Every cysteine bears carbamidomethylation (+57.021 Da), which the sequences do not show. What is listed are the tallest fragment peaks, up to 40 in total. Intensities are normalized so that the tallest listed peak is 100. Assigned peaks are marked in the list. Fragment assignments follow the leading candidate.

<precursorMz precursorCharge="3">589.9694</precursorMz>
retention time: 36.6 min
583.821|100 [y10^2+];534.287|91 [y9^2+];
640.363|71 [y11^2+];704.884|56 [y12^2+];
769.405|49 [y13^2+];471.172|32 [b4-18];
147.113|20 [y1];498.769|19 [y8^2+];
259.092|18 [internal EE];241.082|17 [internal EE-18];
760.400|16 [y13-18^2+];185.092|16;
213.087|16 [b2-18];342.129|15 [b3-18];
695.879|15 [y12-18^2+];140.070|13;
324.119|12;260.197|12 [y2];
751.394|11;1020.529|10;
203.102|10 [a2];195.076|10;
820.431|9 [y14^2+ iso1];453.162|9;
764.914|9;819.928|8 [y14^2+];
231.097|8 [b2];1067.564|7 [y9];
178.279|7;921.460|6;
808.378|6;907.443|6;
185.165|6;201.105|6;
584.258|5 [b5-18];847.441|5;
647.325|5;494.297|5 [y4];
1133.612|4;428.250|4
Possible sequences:
1) ETEELVASRQMSFLK (confident, 99%)
Molecular formula: C76H126N20O26S | Precursor error: -0.5 ppm | Explained intensity: 80% | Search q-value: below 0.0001 | Protein's organism: Homo sapiens | Measured neutral mass: 1766.886 Da | Order not shown by the fragments: S8-M11, S12-F13

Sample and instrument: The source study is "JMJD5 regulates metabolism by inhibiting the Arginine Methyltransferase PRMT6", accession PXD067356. The study covers Homo sapiens and Mus musculus. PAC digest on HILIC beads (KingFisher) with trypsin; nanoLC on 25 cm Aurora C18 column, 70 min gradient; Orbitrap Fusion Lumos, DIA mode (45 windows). The sample: genotype: JMJD5 catalytically dead mutant. Enzyme used for proteolysis: trypsin. Instrument and fragmentation method: Orbitrap Fusion Lumos, HCD.